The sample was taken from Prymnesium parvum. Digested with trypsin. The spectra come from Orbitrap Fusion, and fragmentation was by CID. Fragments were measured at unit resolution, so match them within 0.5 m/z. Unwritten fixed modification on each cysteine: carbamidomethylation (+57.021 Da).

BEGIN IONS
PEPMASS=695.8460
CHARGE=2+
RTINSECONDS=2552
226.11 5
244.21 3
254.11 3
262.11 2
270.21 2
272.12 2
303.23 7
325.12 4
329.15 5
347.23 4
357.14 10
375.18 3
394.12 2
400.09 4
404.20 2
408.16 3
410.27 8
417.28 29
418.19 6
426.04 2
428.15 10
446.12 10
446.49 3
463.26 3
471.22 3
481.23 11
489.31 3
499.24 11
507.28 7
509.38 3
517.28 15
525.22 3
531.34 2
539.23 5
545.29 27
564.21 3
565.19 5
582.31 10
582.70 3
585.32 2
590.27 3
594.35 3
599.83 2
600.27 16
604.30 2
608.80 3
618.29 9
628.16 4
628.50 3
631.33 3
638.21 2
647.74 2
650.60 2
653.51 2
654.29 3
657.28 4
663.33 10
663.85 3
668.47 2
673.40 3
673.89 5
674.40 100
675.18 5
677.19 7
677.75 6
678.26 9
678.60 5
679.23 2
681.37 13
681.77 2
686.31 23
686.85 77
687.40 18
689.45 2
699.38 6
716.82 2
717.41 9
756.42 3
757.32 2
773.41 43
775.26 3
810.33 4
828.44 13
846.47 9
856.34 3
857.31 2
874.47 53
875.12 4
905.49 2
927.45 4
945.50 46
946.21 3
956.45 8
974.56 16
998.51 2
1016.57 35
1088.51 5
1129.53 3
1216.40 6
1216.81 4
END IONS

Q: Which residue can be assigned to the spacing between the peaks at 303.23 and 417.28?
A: The gap equals 114.05 and corresponds to asparagine (N), which has a residue mass of 114.04.

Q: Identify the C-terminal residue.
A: Arginine (R)

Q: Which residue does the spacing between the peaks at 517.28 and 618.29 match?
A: They sit 101.01 apart, and that matches threonine (T) (residue mass 101.05).

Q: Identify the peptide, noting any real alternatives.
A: SSSIAATVEQNQR (very high, 99%)

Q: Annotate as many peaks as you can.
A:
y5	674.40
precursor-H2O 2+	686.85
y7	874.47
y8	945.50
y6	773.41
y9	1016.57
y3	417.28
y4	545.29
b7-H2O	600.27
b10	974.56
b6	517.28
b9-H2O	828.44
b6-H2O	499.24
b4-H2O	357.14
b5-H2O	428.15
b5	446.12
b7	618.29
b9	846.47
b8	717.41
b10-H2O	956.45
y2	303.23
b8-H2O	699.38
b11	1088.51
y8-H2O	927.45
y5-NH3	657.28
a4	347.23
a6	489.31
b4	375.18
b3-H2O	244.21
y6-NH3	756.42
y10	1129.53
b3	262.11
a8	689.45
y9-H2O	998.51

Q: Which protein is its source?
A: Small ribosomal subunit protein uS17 (AB1Y20_013317, A0AB34IKV7), residues 2 to 14.

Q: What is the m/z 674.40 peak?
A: The annotation at m/z 674.40 is y5, which stands for the last 5 residues (EQNQR), charge 1+.

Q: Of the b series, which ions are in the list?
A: b3, b4, b5, b6, b7, b8, b9, b10 and b11.